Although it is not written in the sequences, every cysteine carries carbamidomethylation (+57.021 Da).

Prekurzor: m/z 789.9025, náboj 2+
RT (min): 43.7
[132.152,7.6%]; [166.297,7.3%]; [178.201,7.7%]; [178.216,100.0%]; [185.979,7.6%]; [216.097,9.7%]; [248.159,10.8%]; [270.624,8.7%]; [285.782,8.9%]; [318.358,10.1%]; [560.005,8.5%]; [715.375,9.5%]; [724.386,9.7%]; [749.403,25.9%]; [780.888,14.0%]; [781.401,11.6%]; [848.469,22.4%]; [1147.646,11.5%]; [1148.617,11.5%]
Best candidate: NTDTGK(+114.04)VTGTLETK
Confidence in the match: 90%
Modified residues: a diglycine remnant of ubiquitin on K6; Molecular formula: C64H111N19O27; Error: +0.5 ppm; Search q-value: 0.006; Species: Homo sapiens; Residues the ladder does not order: N1-T2, D3-K6, T8-E12, T13-K14
Fragment ions: 216.097: b2; 248.159: y2; 749.403: y7; 780.888: parent-H2O^2; 848.469: y8

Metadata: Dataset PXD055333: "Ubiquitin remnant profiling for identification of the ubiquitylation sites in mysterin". Origin (species): Homo sapiens. Sample details: strain: HEK293T; material: cells; genotype: mysterin RING finger mutant (H4014N) overexpression; extract: K-ε-GG ubiquitin remnant peptide enrichment. Digestion: trypsin. Fragmentation: HCD; instrument: Orbitrap Fusion Lumos.